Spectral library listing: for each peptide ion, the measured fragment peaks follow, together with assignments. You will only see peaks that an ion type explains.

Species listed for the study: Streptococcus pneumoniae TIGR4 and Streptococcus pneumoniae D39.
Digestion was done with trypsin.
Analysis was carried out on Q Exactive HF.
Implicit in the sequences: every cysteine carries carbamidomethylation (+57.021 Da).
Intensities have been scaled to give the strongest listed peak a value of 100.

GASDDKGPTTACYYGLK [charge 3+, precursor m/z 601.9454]
130.086 46 y1-NH3
136.076 65 immonium Y
147.112 56 y1
317.219 67 y3
480.283 75 y4
643.341 85 y5
803.368 100 y6
811.361 33 b9-H2O
829.359 33 b9
874.406 74 y7
1230.582 46 y11
Est. probability: 99%